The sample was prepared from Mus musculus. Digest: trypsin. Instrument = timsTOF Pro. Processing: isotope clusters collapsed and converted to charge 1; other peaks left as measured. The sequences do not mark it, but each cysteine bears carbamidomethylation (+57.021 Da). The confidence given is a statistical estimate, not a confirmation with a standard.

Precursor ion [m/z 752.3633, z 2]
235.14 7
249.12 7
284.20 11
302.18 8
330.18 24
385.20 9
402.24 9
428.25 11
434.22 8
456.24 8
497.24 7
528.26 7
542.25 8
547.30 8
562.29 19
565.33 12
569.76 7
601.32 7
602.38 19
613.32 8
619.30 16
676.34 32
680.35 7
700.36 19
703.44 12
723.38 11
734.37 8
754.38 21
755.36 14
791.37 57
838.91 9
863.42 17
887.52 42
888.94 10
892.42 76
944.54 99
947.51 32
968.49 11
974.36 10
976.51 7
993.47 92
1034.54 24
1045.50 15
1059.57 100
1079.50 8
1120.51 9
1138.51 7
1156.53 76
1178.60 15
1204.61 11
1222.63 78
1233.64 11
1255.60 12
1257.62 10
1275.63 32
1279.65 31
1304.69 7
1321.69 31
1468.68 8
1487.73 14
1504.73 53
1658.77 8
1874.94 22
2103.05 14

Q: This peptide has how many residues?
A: 12 residues in total.

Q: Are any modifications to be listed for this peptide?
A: Yes, as follows: deamidation on N7.

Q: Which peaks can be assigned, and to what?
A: {"y8": 993.47, "y7": 892.42, "y9": 1156.53, "y6": 791.37, "y5": 676.34, "b3-H2O": 330.18, "y10-H2O++": 619.30, "y10": 1255.60, "y4": 547.30, "y3": 434.22, "y8++": 497.24, "y9-H2O": 1138.51, "b2": 249.12, "y9-H2O++": 569.76}

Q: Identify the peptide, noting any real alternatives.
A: FTVYTTN[+0.9840]ELQMR (prob. 0.99)

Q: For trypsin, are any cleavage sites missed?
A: None were missed.

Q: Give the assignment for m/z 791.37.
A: Identity of m/z 791.37: y6 - the last 6 residues (NELQMR), charge 1+.

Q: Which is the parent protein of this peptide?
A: Sperm acrosome membrane-associated protein 1 (Spaca1, Q9DA48), residues 207 to 218.